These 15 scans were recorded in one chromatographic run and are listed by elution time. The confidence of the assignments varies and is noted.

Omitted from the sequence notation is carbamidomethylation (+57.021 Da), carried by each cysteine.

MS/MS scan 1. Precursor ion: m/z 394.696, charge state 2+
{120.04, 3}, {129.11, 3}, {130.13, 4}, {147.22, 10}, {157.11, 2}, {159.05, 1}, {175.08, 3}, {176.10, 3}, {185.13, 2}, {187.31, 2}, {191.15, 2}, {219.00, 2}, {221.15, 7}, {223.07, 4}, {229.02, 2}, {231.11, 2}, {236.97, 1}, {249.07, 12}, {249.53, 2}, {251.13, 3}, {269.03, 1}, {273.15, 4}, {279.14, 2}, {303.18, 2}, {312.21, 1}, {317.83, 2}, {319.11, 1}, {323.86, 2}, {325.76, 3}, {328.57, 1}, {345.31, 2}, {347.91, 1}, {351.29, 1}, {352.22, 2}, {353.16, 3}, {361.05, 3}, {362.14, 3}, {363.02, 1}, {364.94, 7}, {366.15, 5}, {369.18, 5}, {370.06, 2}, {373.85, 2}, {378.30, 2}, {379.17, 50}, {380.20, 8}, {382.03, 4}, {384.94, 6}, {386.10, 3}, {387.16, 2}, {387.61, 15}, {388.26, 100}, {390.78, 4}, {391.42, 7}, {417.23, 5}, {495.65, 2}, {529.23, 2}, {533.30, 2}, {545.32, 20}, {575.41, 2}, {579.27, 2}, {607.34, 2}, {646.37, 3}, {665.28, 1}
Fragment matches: -
Possible sequences: unknown

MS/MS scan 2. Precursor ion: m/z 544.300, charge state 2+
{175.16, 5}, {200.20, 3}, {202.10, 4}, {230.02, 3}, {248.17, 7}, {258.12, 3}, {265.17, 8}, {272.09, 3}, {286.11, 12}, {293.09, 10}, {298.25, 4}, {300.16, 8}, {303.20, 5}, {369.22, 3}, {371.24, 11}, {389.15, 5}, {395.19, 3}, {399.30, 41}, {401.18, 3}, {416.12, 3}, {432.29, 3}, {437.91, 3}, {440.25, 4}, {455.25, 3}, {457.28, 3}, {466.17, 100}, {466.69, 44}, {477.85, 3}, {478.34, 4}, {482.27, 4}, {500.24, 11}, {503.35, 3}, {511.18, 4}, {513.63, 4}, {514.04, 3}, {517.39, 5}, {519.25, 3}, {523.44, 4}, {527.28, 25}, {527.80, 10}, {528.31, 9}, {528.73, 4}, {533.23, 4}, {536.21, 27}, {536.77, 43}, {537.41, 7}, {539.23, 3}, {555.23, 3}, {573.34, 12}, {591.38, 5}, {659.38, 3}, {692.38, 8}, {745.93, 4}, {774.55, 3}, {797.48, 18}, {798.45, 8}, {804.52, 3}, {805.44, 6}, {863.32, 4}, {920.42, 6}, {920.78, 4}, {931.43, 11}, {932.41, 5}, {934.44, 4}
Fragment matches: -
Possible sequences: unknown

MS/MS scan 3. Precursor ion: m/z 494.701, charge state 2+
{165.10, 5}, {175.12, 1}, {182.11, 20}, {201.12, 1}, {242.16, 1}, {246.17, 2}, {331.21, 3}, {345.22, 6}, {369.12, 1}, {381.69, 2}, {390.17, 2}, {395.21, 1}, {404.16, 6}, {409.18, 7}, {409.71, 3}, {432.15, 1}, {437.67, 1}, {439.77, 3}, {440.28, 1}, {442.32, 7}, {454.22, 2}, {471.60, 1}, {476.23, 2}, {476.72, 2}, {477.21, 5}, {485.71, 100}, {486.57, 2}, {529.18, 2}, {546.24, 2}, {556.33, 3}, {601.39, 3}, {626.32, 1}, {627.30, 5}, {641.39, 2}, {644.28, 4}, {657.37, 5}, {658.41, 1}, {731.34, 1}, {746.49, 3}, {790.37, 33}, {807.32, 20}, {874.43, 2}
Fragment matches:
182.11	y1 +Y
345.22	y2 +Y
644.28	b5
807.32	b6 +Y
404.16	b6^2+
165.10	y1-NH3
627.30	b5-NH3
790.37	b6-NH3
485.71	prec-H2O^2+
Possible sequences: {"QERDDYY": "moderate"}

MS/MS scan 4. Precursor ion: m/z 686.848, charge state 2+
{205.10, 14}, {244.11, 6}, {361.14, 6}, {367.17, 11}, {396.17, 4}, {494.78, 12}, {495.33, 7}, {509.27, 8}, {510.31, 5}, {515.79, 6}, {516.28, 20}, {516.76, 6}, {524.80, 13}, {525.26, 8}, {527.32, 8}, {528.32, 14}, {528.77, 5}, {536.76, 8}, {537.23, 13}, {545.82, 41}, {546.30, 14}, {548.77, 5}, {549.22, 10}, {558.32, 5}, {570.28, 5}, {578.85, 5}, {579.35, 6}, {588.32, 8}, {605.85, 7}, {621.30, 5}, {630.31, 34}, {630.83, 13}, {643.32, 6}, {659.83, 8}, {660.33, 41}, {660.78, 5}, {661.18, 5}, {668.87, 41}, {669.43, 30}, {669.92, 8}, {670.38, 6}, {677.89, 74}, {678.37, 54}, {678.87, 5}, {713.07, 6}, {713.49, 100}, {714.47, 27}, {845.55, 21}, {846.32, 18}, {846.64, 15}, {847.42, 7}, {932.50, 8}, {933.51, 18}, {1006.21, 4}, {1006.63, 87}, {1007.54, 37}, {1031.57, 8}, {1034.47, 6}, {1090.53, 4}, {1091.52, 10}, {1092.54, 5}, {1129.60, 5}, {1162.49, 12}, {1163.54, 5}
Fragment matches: -
Possible sequences: not identified

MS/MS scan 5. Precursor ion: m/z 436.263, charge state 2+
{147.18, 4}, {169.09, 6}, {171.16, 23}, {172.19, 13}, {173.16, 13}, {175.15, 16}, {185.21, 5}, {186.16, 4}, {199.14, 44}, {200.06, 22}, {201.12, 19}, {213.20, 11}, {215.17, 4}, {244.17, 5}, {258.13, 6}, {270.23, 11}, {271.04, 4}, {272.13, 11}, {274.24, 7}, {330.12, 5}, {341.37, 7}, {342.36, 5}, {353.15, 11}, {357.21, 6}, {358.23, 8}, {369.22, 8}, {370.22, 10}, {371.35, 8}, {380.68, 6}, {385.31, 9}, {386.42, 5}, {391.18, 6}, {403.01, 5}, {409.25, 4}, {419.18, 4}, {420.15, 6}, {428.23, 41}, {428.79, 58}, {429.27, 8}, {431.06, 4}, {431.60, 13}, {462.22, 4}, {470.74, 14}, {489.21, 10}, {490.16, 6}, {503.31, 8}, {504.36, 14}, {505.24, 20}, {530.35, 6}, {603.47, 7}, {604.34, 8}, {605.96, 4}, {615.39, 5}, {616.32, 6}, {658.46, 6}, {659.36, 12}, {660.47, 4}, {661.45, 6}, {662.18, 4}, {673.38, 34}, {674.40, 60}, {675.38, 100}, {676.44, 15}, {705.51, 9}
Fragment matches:
147.18	y1 +K
503.31	y5
616.32	y6 +L
673.38	y7 +G
199.14	b2 +PT
369.22	b4 +GL
385.31	y4-NH3
171.16	a2
428.23	prec-NH3^2+
Possible sequences: {"PTGLTALAK": "low", "VVAVGAEVK": "very low"}

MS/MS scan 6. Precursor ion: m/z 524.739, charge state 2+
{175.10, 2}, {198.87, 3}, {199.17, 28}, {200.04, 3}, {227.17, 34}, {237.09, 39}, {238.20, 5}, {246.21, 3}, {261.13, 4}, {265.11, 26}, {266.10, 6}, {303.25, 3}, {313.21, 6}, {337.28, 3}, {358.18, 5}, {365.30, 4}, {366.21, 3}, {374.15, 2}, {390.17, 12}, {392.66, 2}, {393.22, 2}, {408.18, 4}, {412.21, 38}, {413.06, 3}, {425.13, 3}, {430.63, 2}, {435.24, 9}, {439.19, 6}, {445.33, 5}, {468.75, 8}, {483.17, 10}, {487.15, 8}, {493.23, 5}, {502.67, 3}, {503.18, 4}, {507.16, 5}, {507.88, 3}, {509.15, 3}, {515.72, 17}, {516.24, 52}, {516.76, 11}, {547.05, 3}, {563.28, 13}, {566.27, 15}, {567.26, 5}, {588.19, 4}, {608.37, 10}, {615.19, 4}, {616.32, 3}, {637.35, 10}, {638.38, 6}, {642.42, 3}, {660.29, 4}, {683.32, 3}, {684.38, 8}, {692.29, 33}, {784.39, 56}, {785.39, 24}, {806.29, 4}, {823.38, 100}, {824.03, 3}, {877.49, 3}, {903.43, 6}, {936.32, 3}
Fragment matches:
408.18	y3 +TCK
566.27	y5 +GT
637.35	y6 +A
784.39	y7 +F
392.66	y7^2+
265.11	b2 +TY
412.21	b3 +F
483.17	b4 +A
390.17	y3-H2O
237.09	a2
515.72	prec-H2O^2+
413.06	b3 isotope
567.26	y5 isotope
785.39	y7 isotope
Possible sequences: {"TYFAGTTCK": "moderate"}

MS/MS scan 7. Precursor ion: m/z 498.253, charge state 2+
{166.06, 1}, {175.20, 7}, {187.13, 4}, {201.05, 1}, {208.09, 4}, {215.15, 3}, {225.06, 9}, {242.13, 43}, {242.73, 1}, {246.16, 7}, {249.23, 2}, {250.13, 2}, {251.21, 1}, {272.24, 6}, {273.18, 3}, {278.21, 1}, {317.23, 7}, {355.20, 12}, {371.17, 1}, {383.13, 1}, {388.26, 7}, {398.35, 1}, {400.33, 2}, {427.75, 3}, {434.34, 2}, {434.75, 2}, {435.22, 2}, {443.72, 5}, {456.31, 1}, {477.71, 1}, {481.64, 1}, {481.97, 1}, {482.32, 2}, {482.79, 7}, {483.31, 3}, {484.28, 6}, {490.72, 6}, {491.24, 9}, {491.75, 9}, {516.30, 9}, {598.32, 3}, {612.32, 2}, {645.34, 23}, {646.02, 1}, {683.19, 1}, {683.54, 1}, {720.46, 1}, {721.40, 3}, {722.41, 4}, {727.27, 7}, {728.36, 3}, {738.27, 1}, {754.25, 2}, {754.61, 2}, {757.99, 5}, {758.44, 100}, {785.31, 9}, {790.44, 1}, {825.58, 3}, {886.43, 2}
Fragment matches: -
Possible sequences: unidentified

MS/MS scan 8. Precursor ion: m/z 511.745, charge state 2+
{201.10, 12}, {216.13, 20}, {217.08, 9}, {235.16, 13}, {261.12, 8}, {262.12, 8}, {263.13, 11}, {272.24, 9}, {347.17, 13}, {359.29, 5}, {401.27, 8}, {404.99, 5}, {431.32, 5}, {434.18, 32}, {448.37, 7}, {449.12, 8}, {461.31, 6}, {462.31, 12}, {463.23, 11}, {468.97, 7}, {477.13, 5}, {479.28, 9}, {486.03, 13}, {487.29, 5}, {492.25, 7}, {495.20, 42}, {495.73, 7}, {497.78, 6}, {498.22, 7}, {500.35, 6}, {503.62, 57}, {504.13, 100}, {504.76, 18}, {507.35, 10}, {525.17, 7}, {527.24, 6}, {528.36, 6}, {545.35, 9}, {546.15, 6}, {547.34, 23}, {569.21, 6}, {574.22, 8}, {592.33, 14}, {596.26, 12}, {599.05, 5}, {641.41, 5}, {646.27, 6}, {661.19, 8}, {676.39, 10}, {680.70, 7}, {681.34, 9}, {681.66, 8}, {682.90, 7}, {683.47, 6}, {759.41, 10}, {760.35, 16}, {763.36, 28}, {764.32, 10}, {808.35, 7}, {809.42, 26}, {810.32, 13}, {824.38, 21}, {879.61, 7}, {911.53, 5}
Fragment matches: -
Possible sequences: no confident match

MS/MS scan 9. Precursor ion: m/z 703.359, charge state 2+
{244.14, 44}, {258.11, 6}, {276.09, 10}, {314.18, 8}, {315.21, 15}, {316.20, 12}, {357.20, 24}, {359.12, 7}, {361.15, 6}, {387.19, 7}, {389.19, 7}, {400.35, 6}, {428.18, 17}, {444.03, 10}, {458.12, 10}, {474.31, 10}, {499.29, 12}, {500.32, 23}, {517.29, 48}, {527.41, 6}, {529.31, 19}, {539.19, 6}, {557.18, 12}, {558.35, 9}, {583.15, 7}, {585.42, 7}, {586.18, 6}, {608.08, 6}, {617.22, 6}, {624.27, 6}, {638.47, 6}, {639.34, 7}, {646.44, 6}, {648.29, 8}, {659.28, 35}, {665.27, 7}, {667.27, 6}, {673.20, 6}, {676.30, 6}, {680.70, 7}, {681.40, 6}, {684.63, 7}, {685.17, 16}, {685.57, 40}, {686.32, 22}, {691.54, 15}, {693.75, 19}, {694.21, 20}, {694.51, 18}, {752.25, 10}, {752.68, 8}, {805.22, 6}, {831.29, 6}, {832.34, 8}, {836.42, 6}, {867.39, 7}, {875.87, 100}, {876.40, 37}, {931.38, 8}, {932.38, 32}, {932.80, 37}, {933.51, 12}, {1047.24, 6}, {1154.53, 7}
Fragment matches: -
Possible sequences: no confident match

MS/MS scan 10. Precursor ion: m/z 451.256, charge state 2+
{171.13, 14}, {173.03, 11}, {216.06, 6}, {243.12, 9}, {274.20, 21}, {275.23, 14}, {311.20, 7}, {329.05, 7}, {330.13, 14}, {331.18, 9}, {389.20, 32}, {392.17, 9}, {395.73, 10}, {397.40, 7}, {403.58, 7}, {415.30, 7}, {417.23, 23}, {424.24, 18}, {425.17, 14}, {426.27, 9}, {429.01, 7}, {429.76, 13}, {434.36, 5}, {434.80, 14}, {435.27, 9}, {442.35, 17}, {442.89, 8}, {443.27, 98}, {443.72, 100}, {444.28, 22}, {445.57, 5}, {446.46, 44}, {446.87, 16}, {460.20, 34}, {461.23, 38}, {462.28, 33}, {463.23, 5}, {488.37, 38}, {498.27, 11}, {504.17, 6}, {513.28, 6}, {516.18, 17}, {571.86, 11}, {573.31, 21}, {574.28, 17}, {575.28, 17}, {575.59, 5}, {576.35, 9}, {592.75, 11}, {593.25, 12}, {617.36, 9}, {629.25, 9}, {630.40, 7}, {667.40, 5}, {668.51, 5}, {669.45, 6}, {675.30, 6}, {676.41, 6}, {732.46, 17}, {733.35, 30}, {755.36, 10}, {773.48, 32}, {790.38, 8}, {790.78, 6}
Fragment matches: -
Possible sequences: no reliable match

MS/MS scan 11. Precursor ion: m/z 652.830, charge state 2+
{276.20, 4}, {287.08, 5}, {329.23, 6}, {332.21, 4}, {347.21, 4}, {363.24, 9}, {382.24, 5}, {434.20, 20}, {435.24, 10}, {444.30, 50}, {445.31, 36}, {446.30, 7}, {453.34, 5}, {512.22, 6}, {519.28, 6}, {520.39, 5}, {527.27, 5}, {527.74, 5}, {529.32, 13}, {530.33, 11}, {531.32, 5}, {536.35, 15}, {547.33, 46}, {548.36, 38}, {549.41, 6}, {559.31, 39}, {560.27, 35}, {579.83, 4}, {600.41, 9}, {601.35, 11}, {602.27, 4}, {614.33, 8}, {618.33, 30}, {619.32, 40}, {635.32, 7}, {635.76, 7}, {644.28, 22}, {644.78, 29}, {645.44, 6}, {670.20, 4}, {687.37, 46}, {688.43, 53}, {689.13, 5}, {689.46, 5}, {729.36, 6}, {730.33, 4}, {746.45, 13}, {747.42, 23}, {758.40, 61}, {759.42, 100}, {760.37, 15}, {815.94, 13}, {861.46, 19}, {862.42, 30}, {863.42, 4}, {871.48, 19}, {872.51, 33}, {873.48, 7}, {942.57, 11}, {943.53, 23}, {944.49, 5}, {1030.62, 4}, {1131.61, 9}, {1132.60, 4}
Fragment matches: -
Possible sequences: unknown

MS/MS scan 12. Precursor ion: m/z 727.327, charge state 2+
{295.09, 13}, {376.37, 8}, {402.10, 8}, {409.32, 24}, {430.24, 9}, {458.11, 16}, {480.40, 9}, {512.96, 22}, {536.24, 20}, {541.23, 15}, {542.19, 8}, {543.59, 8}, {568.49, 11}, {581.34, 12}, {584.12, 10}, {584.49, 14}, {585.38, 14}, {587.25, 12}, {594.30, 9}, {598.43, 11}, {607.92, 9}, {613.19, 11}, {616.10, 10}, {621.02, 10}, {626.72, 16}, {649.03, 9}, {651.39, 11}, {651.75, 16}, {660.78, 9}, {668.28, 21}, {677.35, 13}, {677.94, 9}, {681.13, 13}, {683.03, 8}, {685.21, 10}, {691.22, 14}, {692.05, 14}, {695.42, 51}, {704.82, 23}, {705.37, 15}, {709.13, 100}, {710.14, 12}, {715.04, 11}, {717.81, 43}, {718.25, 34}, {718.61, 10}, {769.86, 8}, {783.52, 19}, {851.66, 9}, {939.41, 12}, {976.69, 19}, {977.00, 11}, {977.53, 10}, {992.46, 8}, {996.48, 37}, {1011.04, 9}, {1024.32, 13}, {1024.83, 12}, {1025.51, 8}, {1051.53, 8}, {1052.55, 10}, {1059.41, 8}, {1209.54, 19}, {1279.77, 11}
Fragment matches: -
Possible sequences: no reliable match

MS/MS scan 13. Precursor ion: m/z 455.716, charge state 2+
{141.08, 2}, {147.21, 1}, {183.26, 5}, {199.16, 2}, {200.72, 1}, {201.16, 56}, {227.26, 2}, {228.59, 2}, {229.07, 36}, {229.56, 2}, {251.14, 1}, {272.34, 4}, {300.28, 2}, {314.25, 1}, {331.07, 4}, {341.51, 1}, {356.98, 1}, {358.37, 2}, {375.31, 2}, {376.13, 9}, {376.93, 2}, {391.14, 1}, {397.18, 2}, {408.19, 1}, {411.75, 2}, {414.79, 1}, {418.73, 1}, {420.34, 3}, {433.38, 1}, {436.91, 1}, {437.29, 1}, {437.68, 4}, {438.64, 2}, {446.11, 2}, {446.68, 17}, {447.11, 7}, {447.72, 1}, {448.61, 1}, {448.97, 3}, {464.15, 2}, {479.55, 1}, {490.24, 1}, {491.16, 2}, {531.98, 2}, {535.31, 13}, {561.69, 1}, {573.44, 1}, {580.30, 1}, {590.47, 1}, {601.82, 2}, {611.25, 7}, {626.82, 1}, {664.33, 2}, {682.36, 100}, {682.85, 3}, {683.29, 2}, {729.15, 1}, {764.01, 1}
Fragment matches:
420.34	y3 +SWK
535.31	y4 +D
682.36	y5 +F
229.07	b2 +DL
376.13	b3 +F
201.16	a2
446.68	prec-H2O^2+
376.93	b3 isotope
Possible sequences: {"DLFDSWK": "low"}

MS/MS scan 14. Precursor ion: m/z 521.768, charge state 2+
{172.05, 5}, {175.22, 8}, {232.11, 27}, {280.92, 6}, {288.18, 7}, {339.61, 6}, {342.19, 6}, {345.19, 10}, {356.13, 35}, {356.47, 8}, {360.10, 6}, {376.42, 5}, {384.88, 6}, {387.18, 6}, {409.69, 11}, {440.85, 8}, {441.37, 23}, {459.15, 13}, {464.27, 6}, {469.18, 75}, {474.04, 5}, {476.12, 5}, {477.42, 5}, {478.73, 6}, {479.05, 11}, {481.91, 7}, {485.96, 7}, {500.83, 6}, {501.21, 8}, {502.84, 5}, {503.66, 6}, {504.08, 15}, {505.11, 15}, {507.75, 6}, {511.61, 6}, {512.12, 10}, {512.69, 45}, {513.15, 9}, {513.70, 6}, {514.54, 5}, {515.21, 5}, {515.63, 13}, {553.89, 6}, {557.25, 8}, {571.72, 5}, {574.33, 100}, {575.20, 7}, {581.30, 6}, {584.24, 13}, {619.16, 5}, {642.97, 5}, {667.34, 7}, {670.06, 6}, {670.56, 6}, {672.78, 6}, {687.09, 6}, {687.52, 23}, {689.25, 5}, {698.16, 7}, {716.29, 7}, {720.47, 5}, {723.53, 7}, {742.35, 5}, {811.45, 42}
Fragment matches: -
Possible sequences: unknown

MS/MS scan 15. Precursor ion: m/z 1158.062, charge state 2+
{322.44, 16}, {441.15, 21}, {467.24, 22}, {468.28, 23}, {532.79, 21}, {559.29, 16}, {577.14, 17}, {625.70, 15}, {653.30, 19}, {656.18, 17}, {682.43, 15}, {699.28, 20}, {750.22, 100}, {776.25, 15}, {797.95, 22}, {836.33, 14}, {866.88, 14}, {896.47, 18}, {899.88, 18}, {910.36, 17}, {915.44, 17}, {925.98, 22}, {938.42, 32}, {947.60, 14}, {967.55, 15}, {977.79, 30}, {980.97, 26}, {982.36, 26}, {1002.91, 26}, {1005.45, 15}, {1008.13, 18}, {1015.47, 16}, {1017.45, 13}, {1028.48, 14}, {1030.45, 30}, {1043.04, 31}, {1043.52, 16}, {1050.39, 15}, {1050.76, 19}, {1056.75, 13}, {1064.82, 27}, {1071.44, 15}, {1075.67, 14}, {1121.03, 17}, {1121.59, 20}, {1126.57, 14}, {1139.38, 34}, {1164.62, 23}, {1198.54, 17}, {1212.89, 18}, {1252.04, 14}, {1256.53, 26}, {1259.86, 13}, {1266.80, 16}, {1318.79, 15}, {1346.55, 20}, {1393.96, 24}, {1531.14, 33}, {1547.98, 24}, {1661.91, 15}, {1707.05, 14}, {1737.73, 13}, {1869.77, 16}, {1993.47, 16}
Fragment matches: -
Possible sequences: unknown

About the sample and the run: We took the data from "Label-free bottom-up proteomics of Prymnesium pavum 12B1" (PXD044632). Sample source (organism): Prymnesium parvum. Bottom-up label-free proteomics of the haptophyte alga Prymnesium parvum strain 12B1, aimed at finding tryptic peptides that confirm expression of the putative giant PKZILLA polyketide synthase proteins. One cell pellet was digested and injected three times as technical replicates. Sample conditions: strain: 12B1; material: lyophilized cell pellet; extract: tryptic peptides (urea/SDS lysate). Protein cleavage by trypsin. Precursors were fragmented using CID; instrument: Orbitrap Fusion. Expect fragment mass errors of up to 0.5 m/z.